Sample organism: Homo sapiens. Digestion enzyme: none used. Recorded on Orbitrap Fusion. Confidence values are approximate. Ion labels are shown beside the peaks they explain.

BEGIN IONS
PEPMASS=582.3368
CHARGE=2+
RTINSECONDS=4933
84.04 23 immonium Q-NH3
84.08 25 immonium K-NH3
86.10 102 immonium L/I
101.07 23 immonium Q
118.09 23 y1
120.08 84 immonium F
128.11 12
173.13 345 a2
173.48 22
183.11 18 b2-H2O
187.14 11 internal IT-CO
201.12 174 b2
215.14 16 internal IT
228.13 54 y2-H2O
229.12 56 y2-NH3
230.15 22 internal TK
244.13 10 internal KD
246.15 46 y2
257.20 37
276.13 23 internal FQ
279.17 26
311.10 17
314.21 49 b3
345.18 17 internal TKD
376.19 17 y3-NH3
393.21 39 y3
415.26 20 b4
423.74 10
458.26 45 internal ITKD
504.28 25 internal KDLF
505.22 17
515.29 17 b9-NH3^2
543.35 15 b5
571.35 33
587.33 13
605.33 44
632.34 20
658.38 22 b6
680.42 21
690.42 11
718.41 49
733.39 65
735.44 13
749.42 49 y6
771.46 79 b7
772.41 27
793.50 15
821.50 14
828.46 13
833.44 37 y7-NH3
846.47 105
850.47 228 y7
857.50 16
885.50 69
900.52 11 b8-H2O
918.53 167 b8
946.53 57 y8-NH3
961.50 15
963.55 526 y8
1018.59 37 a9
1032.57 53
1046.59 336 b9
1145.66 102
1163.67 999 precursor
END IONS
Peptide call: SIITKDLFQV
Confidence: 99%
Modified residues: none
Molecular formula: C54H90N12O16
Calculated mass: 1162.6598 Da
Precursor mass error: -0.6 ppm
Explained intensity: 82%
Bond coverage: 8 of 9
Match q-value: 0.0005
Organism: Homo sapiens